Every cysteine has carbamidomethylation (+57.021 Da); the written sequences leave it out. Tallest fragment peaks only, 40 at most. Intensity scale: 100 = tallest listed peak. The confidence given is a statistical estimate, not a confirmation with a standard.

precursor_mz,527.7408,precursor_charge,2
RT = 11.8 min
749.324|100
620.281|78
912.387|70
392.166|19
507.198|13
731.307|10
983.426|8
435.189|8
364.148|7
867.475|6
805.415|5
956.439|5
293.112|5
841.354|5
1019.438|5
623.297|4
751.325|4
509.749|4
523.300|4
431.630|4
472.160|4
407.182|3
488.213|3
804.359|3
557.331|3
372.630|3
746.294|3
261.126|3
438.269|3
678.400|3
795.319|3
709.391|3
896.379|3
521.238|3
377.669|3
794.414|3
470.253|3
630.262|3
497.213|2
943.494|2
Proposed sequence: AAYEIDCGR, probability 90%
Modifications: only the fixed ones
Monoisotopic mass: 1053.4549 Da
Precursor error: +11.5 ppm
Share of listed intensity explained: 71%
Cleavages seen: 5 of 8
Order taken from the database: D6-R9
Identified fragments:
749.324 → y6
620.281 → y5
912.387 → y7
507.198 → y4
731.307 → y6-H2O
983.426 → y8
435.189 → b4
364.148 → AYE internal
293.112 → YE internal

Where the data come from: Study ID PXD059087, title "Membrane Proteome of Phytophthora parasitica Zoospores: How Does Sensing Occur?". Species of origin: Phytophthora nicotianae. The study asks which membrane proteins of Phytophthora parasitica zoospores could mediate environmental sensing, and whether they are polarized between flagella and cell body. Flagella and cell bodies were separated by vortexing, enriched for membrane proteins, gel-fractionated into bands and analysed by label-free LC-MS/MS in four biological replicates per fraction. Proteins were proteolysed with trypsin. Source instrument: timsTOF Pro.